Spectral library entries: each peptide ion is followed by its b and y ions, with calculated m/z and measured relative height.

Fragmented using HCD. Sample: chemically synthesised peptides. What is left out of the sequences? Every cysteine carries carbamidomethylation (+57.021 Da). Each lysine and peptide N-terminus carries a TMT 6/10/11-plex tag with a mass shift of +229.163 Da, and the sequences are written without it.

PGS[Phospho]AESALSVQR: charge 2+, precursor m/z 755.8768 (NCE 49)
175.1190	999	y1
303.1775	120	y2
384.2444	220	b2
402.2459	110	y3
489.2780	80	y4
602.3621	30	y5
673.3992	40	y6
760.4312	80	y7
960.5109	40	y9

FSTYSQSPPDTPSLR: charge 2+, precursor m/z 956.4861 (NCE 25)
175.1190	70	y1
377.2386	160	b1
464.2707	50	b2
472.2878	90	y4
565.3184	70	b3
573.3355	999	y5
728.3817	90	b4
785.4152	30	y7
815.4137	60	b5
882.4680	270	y8
943.4723	120	b6
969.5000	110	y9
1030.5043	320	b7
1184.5906	90	y11
1339.6367	589	b10
1347.6539	50	y12
1440.6844	50	b11
1448.7015	40	y13
1535.7336	100	y14
1537.7372	10	b12
1737.8533	20	b14

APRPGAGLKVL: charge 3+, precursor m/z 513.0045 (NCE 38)
132.1019	90	y1
231.1703	260	y2
277.6842	999	b3(2+)
301.2073	949	b1
354.7213	40	b5(2+)
390.2399	100	b6(2+)
415.2891	180	y6(2+)
418.7506	100	b7(2+)
492.3262	250	y8(2+)
554.3612	70	b3
588.4282	539	y3
618.9031	699	y10(2+)
701.5123	150	y4
758.5338	470	y5
829.5709	190	y6
886.5923	140	y7
949.5781	120	b8
983.6451	490	y8

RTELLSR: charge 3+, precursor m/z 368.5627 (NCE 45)
175.1190	999	y1
193.6393	100	b1(2+)
244.1631	40	b2(2+)
262.1510	290	y2
308.6844	350	b3(2+)
309.1845	110	y5(2+)
375.2350	250	y3
487.3190	20	b2
488.3191	140	y4
616.3616	60	b3
617.3617	60	y5
718.4094	50	y6
729.4457	20	b4

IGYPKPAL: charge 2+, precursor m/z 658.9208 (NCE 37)
203.1390	20	y2
300.1918	190	y3
343.2543	579	b1
400.2757	480	b2
509.3285	999	b5(2+)
557.8549	70	b6(2+)
563.3391	809	b3
593.3734	360	b7(2+)
657.4497	100	y4
660.3918	50	b4
754.5024	969	y5
917.5658	100	y6
974.5872	370	y7
1017.6497	40	b5

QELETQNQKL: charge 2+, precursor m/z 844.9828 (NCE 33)
358.2288	599	b1
487.2714	599	b2
489.3598	400	y2
600.3555	400	b3
729.3980	599	b4
731.4613	200	y4
779.4355	999	b9(2+)
830.4457	200	b5
960.5676	400	y6
1089.6101	200	y7
1202.6942	400	y8
1331.7368	200	y9